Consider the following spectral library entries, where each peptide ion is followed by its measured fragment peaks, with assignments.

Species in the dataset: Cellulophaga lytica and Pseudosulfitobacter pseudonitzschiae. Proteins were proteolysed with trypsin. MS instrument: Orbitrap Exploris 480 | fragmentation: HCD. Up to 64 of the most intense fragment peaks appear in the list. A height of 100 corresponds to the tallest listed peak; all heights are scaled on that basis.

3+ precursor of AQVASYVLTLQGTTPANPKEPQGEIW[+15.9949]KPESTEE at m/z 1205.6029
183.076 22 b2-NH3
200.103 100 b2
299.171 51 b3
370.209 21 b4
403.199 7
421.209 11 internal-VASY
439.233 9 b5-H2O
457.241 10 b5
520.276 9
531.256 15
534.296 8
602.291 21 b6-H2O
620.305 21 b6
690.309 7
691.276 79 y6
701.362 14 b7-H2O
719.373 24 b7
730.415 7
814.456 10 b8-H2O
819.370 26 y7
832.453 15 b8
855.439 9
896.449 8
915.490 16 b9-H2O
933.504 15 b9
950.450 28 y16++
1007.480 12 y17++
1021.448 12 y8
1028.578 11 b10-H2O
1091.534 27 y19++
1092.022 51
1134.542 9 y9
1135.568 8
1142.053 11 y20++
1142.545 22 y20++ isotope
1192.569 9 y21++
1197.081 8
1200.593 7
1221.078 33 y22++
1221.580 64 y22++ isotope
1276.605 22 y23-NH3++
1277.094 44
1285.124 19 y23++
1285.619 43 y23++ isotope
1286.081 29
1320.605 11 y11
1341.654 16 y24++
1342.153 46 y24++ isotope
1383.664 10 y25-NH3++
1392.182 28 y25++
1392.677 61 y25++ isotope
1440.229 10 y26-NH3++
1440.713 12
1448.726 29 y26++
1449.221 64 y26++ isotope
1498.257 13 y27++
1498.758 36 y27++ isotope
1545.723 20 y13
1546.708 22
1580.281 13
1623.799 21
1659.314 15
1708.833 8
1709.362 11
Confidence in the match: highly likely

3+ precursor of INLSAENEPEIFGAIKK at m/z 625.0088
102.055 11 Imm-E
104.053 22
106.049 5
120.081 5 Imm-F
129.102 40 y1-H2O
130.067 9
132.081 11
147.113 8 y1
148.060 9
159.077 6 internal-SA
159.091 7
175.090 17
177.087 5
183.113 14 internal-LS-H2O
186.124 7
187.087 5
200.140 21 a2
201.124 5 internal-LS
203.086 8
211.108 12 b2-NH3
216.114 16
226.081 6
227.103 7 internal-EP
228.134 69 b2
242.078 5
244.108 16
275.208 8 y2
284.173 7
315.131 6 internal-AEN
340.188 5 internal-PEI
341.220 8 b3
359.135 21
501.803 31 y9++
516.349 18 y5
518.269 6
531.205 11
615.314 7 internal-PEIFGA
623.349 6 y11++
644.291 6
663.421 29 y6
678.864 6 y12-H2O++
687.865 9 y12++
703.401 8
723.388 16 y13++
728.395 5
758.372 6
766.904 31 y14++
776.505 17 y7
788.716 7
789.426 12
790.432 25
823.443 21 y15++
871.427 7 b8
871.951 8 y16-NH3++
880.463 13 y16++
889.496 11
905.549 10 y8
961.474 7
1002.600 100 y9
1004.520 18
1005.527 22
1131.640 10 y10
1245.686 13 y11
1374.724 7 y12
Confidence in the match: almost certain

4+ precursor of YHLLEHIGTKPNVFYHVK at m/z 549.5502
110.071 28 Imm-H
120.081 11 Imm-F
129.102 66 y1-H2O
130.086 6 y1-NH3
136.076 46 Imm-Y
147.113 15 y1
157.134 4
166.061 4
175.119 8
185.129 4
242.186 5
246.181 5 y2
249.160 55
251.151 4
273.135 7 a2
277.155 14
284.103 5
288.203 21
301.130 18 b2
397.198 6 b6++
402.716 13
411.230 65
411.738 10
411.762 12
412.270 4
413.194 4
414.212 6 b3
417.248 5
467.771 26
469.778 6
493.276 4 internal-HLLE
508.785 13 y17++++
509.035 9 y17++++ isotope
513.952 5 y13+++
519.751 5
531.802 8
532.292 4
534.293 9
539.797 5
540.303 8
540.784 9
564.314 30
572.383 6
594.991 4
632.354 10 y16+++
645.354 14 b11++
656.341 6 b5
675.351 5
678.039 5 y17+++
685.472 6
693.358 72 b12-H2O++
701.894 7 y12++
705.346 4
793.395 5 b6
810.401 6
821.451 100
825.445 5 b14++
838.459 6
853.440 4
855.399 4
869.518 12
934.532 11
985.502 4
1003.542 11 y8
Confidence in the match: almost certain

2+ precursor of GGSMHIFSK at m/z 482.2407
104.053 8 Imm-M
110.071 7 Imm-H
115.050 4 b2
120.081 69 Imm-F
129.102 36 y1-H2O
130.086 16 y1-NH3
143.118 12
147.113 24 y1
171.113 8
173.130 4
185.165 7
187.143 6
201.124 5
202.082 10 b3
215.140 3
216.135 5 y2-H2O
233.165 71
234.145 21 y2
239.115 3
251.150 5
257.126 5
261.160 20
262.139 5
269.108 4
316.181 7 y5++
329.219 4
343.216 4
344.198 3
352.222 10
357.213 5
362.206 5
375.225 13
381.213 19 y3
381.703 7 y6++
408.764 12
416.214 4 y7-H2O++
424.292 3
425.219 13 y7++
442.187 9 a5
442.302 11
444.724 4 y8-H2O++
453.730 12 y8++
470.182 16 b5
473.216 7
473.307 9
473.796 4
494.298 12 y4
503.321 17
531.273 9
555.272 9 a6
557.328 9
583.266 15 b6
602.389 15
631.357 27 y5
685.427 6
702.338 4 a7
703.436 100
730.337 9 b7
747.373 4
762.401 6 y6
798.513 3
816.521 19
817.535 6
849.430 5 y7
Confidence in the match: almost certain